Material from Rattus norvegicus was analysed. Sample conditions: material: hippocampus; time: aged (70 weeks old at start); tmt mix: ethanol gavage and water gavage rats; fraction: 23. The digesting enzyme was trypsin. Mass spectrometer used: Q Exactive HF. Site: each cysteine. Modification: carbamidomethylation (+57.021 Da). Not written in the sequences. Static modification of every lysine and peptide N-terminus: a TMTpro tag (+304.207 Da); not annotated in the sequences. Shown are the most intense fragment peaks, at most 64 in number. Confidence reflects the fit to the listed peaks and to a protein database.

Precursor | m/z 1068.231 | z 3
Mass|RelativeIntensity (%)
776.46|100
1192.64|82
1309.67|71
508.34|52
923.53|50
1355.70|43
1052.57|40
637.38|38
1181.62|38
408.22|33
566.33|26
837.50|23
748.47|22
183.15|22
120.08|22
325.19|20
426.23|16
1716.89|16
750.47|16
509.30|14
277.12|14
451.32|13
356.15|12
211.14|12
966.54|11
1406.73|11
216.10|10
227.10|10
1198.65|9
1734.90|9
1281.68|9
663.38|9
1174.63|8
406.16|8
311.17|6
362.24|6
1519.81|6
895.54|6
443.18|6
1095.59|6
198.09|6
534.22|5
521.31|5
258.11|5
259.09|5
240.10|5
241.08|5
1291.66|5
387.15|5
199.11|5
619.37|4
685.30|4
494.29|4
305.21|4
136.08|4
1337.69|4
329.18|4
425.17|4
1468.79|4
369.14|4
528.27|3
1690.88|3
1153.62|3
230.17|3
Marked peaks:
* 120.08 = Imm-F
* 136.08 = Imm-Y
* 183.15 = internal-PI-CO
* 198.09 = internal-NT-H2O
* 199.11 = internal-PE-CO
* 211.14 = internal-PI
* 216.10 = internal-NT
* 227.10 = internal-PE
* 240.10 = internal-EQ-H2O
* 241.08 = internal-EE-H2O
* 258.11 = internal-EQ
* 259.09 = internal-EE
* 277.12 = internal-FE
* 305.21 = whole tag
* 311.17 = internal-INT-H2O
* 325.19 = internal-PIN
* 329.18 = internal-INT
* 356.15 = internal-PEE
* 362.24 = b1
* 369.14 = internal-EEQ-H2O
* 387.15 = internal-EEQ
* 406.16 = internal-FEE
* 426.23 = internal-PINT
* 443.18 = internal-PEES
* 451.32 = y1
* 508.34 = y2
* 509.30 = b2
* 534.22 = internal-FEEQ
* 566.33 = b3
* 619.37 = y3-H2O
* 637.38 = y3
* 663.38 = b4
* 685.30 = internal-PEESLE
* 748.47 = a5
* 750.47 = y4
* 776.46 = b5
* 837.50 = y5
* 895.54 = a6
* 923.53 = b6
* 966.54 = y6
* 1052.57 = b7
* 1095.59 = y7
* 1153.62 = a8
* 1174.63 = y8-H2O
* 1181.62 = b8
* 1192.64 = y8
* 1281.68 = a9
* 1291.66 = b9-H2O
* 1309.67 = b9
* 1337.69 = y9-H2O
* 1355.70 = y9
* 1406.73 = b10
* 1468.79 = y10
* 1519.81 = b11
* 1716.89 = b13-H2O
* 1734.90 = b13
Best candidate: GFGPIFEEQPINTIYPEESLEGK
Posterior probability: 99%
Also possible: none
Intensity explained: 94%
Bond coverage: 21 of 22
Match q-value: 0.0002
Order not shown by the fragments: N12-T13